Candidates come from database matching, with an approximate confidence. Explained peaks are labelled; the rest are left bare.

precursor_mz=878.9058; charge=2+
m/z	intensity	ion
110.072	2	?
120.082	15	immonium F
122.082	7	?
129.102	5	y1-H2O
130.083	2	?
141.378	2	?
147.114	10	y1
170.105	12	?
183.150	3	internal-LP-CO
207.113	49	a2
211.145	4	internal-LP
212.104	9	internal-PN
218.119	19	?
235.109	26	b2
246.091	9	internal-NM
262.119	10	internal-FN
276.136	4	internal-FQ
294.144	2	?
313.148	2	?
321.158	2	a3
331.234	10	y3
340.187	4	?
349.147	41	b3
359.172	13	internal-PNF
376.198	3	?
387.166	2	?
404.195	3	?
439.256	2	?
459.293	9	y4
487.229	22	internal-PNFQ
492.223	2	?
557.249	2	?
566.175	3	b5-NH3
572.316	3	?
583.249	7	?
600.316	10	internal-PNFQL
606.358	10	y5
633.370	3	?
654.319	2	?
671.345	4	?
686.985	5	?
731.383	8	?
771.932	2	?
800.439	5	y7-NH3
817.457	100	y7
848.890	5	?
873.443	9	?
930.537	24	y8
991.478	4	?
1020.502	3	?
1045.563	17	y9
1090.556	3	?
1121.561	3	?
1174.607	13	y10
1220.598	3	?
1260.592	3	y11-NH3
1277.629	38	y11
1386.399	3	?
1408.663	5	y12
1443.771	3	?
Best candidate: SFNMCEDLPNFQLAK
Estimated confidence: 99%
Modified residues: none; Chemical formula: C77H117N19O24S2; Monoisotopic mass: 1755.7960 Da; Precursor error: +0.6 ppm; Matched intensity: 77%; Backbone bonds with an ion: 11 of 14; Neutral mass: 1755.797 Da

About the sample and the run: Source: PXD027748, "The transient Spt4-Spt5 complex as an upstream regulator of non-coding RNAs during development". The sample was taken from Paramecium tetraurelia. Sample conditions: material: whole-cell extract; time: beginning of sexual cycle (meiosis); medium: WGP medium, then starved; extract: anti-FLAG immunoprecipitate. Proteins were cut into peptides with trypsin. Acquisition was done on Q Exactive.